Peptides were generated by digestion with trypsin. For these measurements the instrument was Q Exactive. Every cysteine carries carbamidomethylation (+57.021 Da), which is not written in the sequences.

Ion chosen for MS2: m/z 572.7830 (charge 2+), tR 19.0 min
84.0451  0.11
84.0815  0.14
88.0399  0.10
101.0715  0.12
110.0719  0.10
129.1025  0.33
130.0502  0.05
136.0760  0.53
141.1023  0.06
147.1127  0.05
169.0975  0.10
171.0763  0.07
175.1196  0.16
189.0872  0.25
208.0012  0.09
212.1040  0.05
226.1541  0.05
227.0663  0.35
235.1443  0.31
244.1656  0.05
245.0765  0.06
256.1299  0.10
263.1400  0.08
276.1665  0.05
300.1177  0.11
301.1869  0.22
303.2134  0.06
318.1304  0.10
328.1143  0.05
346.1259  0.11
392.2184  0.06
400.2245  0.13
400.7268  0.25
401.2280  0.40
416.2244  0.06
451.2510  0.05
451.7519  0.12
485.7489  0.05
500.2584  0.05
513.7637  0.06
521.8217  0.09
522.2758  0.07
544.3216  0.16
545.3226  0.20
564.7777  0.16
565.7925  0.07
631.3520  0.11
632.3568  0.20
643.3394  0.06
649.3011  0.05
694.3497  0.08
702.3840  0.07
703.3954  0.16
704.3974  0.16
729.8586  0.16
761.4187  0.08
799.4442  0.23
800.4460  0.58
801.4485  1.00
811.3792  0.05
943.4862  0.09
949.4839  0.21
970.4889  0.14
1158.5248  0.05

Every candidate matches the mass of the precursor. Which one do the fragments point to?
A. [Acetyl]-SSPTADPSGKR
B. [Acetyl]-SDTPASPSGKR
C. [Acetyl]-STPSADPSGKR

B
Matched fragment ions of the b and y series: 5 for A, 10 for B and 4 for C.

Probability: 99%
Interpreted peaks: {"imm(K-NH3)": 84.0815, "imm(D)": 88.0399, "b1": 130.0502, "y1": 175.1196, "b2-H2O": 227.0663, "b2": 245.0765, "y2": 303.2134, "a3": 318.1304, "b3-H2O": 328.1143, "b3": 346.1259, "y8++": 400.2245, "y5": 544.3216, "y6": 631.3520, "y7": 702.3840, "y8": 799.4442}